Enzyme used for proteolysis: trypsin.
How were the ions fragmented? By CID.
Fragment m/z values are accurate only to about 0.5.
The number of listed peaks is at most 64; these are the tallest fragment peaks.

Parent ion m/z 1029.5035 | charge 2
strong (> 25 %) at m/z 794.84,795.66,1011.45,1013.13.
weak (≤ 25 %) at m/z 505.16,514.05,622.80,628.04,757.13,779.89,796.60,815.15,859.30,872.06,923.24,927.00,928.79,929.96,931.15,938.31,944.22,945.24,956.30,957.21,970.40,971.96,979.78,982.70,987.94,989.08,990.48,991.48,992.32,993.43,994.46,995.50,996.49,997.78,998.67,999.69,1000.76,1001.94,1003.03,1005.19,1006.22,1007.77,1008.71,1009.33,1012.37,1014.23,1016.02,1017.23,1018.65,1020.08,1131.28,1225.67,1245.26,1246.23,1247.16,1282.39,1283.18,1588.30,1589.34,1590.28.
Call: GIGIEPPFDIFDENPQNR, good
Modified residues: none; Monoisotopic mass: 2056.9854 Da; Precursor error: +3.4 ppm; Cleavages seen: 7 of 17; Order not shown by the fragments: G1-I2, G3-I4, P6-F11, P15-R18
What each peak is:
514.05	y4
628.04	y5
757.13	y6
872.06	y7
1588.30	y13
794.84	y13++
859.30	y14++
944.22	y16++
1589.34	y13 isotope